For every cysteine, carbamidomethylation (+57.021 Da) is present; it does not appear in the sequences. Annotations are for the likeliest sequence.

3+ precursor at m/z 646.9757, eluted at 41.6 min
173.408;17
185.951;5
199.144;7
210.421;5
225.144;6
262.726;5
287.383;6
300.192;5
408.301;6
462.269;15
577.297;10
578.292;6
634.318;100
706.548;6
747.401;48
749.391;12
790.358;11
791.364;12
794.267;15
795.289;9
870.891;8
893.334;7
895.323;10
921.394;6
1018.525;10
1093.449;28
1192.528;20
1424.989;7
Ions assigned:
634.318: y6
747.401: y7
1093.449: b10
1192.528: b11
462.269: y4
790.358: b7
1018.525: y10
577.297: y5
870.891: y16++
199.144: b2
921.394: b8
300.192: b3
Match: VVTPDDYMGDVIGDLSSR
Estimated probability: 99%
Alternative assignments: none in contention
Modifications: none | Elemental formula: C82H131N21O31S | Theoretical neutral mass: 1937.9041 Da | Precursor mass error: +0.6 ppm | Bonds covered: 9 of 17 | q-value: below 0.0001 | From protein: Elongation factor G (fusA2, A0A0D8FXL9) | Taxon: Ferrimicrobium acidiphilum | Termini: one end was not made by the enzyme | Residues the ladder does not order: P4-Y7, G9-D10, L15-R18

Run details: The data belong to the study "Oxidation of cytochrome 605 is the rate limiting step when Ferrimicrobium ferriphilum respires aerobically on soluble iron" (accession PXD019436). The sample was obtained from Ferrimicrobium acidiphilum DSM 19497. Conditions of this sample: strain: DSM 19497; material: cells. Digested with trypsin. Which instrument and fragmentation? Orbitrap Fusion and HCD.